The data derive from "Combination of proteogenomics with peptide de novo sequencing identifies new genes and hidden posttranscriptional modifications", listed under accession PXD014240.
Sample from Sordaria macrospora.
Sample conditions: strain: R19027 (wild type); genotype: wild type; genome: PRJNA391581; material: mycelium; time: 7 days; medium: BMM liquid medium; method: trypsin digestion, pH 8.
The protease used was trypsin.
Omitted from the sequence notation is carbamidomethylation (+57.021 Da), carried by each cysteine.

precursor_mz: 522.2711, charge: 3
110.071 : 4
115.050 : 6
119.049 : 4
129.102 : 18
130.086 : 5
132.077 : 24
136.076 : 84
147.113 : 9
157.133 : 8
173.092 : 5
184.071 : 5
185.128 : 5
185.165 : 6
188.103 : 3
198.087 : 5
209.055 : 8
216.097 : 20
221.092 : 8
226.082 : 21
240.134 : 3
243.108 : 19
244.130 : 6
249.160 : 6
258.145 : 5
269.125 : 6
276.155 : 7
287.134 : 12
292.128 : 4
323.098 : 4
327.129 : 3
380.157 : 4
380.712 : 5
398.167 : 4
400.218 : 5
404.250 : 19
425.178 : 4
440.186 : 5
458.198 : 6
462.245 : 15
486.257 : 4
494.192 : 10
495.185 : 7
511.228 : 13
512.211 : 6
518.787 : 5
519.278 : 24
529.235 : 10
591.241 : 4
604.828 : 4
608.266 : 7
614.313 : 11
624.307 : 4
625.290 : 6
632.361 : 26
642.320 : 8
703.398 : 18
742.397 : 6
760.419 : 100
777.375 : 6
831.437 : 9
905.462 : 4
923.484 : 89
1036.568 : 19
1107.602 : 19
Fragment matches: 147.113 -> y1 +K, 276.155 -> y2 +E, 404.250 -> y3 +K, 519.278 -> y4 +D, 632.361 -> y5 +L, 703.398 -> y6 +A, 760.419 -> y7 +G, 380.712 -> y7 2+, 923.484 -> y8 +Y, 462.245 -> y8 2+, 1036.568 -> y9 +I, 518.787 -> y9 2+, 1107.602 -> y10 +A, 604.828 -> y11 2+ +T, 243.108 -> b2 +NQ, 458.198 -> b4 +NT, 529.235 -> b5 +A, 642.320 -> b6 +I, 129.102 -> y1-H2O, 130.086 -> y1-NH3, 258.145 -> y2-H2O, 226.082 -> b2-NH3, 440.186 -> b4-H2O, 511.228 -> b5-H2O, 512.211 -> b5-NH3, 624.307 -> b6-H2O, 625.290 -> b6-NH3, 157.133 -> internal AI-CO, 173.092 -> internal TA, 185.128 -> internal AI, 188.103 -> internal NT-CO, 198.087 -> internal NT-H2O, 216.097 -> internal NT, 221.092 -> internal YG, 244.130 -> internal DK, 269.125 -> internal NTA-H2O, 287.134 -> internal NTA, 292.128 -> internal YGA, 400.218 -> internal NTAI, 486.257 -> internal LDKE, 136.076 -> imm Y
Leading candidate: NQNTAIYGALDKEK [very strong, 99%]
Precursor mass error: +1.4 ppm | Bond coverage: 12 of 13 | Protein: PLD phosphodiesterase domain-containing protein (SMACR_01127, A0A8S8ZT30)